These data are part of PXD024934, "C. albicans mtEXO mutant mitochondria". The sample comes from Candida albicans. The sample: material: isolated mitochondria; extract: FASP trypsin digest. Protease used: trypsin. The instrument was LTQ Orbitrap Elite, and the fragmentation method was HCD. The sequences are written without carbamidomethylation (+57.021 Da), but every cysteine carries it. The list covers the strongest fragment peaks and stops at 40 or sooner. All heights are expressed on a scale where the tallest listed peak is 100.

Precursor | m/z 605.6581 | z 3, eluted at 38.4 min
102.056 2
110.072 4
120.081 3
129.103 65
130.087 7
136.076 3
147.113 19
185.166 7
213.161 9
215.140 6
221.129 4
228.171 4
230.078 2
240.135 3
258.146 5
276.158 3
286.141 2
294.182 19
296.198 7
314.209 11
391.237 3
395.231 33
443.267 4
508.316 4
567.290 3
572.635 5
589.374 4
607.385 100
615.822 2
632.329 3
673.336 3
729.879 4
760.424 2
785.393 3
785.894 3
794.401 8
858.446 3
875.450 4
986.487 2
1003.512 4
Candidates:
1) VKEIDNIQDKNEIEK - 99%
Modified residues: none
Formula: C77H131N21O29
Precursor mass error: +5.7 ppm
Bonds covered: 11 of 14
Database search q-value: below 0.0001
Protein match: Uncharacterized protein (CAALFM_C602530CA, Q5AC28)
Location: 60-74
Organism: Candida albicans
Observed mass: 1813.952 Da
Order not shown by the fragments: N6-I7, N11-I13
Fragment annotation: 102.06 Imm-E; 129.10 y1-H2O; 130.09 y1-NH3; 147.11 y1; 228.17 b2; 258.15 y2-H2O; 276.16 y2; 572.64 y14+++; 615.82 y10++; 632.33 y5; 673.34 y11++; 729.88 y12++; 760.42 y6; 785.39 y13-H2O++; 785.89 y13-NH3++; 794.40 y13++; 858.45 y14++; 875.45 y7; 986.49 y8-NH3; 1003.51 y8